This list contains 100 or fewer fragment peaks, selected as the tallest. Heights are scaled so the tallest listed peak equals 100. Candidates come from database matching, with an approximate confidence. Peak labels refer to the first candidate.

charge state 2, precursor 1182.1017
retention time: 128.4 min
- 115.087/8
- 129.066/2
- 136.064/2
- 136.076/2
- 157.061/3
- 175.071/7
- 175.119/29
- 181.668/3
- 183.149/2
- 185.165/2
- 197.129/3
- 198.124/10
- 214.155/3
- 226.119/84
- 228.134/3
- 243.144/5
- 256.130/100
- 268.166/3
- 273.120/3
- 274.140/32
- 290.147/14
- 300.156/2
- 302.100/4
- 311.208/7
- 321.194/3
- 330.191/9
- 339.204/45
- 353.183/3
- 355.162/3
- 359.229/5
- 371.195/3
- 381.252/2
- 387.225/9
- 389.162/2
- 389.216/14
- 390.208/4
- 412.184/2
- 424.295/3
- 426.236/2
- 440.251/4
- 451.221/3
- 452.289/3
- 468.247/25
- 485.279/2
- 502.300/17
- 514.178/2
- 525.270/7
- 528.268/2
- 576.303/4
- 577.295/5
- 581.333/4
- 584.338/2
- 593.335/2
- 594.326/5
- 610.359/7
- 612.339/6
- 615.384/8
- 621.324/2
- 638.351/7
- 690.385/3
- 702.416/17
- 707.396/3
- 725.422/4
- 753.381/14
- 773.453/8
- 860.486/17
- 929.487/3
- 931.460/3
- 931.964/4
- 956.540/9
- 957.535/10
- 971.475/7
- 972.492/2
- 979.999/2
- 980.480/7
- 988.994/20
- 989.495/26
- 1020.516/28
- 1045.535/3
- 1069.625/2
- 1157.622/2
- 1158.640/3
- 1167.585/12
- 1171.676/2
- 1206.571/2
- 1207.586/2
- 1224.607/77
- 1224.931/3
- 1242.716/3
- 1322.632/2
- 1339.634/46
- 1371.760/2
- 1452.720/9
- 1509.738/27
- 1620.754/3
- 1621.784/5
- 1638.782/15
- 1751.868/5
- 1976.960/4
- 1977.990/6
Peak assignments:
mz,ion
175.119,y1 +R
290.147,y2 +D
389.216,y3 +V
502.300,y4 +L
615.384,y5 +L
702.416,y6 +S
773.453,y7 +A
860.486,y8 +S
1020.516,y9 +C(cam)
1167.585,y10 +F
1224.607,y11 +G
1339.634,y12 +D
1452.720,y13 +L
1509.738,y14 +G
1638.782,y15 +E
1751.868,y16 +I
988.994,y18^2+ +PQ
1045.535,y19^2+ +L
175.071,b2 +SS
274.140,b3 +V
387.225,b4 +L
612.339,b6 +PQ
725.422,b7 +I
273.120,y2-NH3
1207.586,y11-NH3
931.460,y17-H2O^2+
980.480,y18-NH3^2+
157.061,b2-H2O
256.130,b3-H2O
594.326,b6-H2O
359.229,a4
584.338,a6
198.124,internal-PQ-CO
226.119,internal-PQ
300.156,internal-IEG
339.204,internal-LPQ
353.183,internal-QIE-H2O
371.195,internal-QIE
452.289,internal-LPQI
468.247,internal-PQIE
525.270,internal-PQIEG
638.351,internal-PQIEGL
931.964,y17-H2O^2+ iso1
989.495,y18^2+ iso1
Likeliest peptide: SSVLPQIEGLDGFC(cam)SASLLVDR
Certainty: very high
Other candidates: n/a
PTMs: carbamidomethylation on C14
Chemical formula: C102H167N27O35S
Calculated monoisotopic mass: 2362.1839 Da
Error: +2.1 ppm
Organism: Mycobacterium tuberculosis
Observed mass: 2362.189 Da

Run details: Taxon: Mycobacterium tuberculosis H37Rv. Digestion protease: trypsin. Spectra from Orbitrap Eclipse.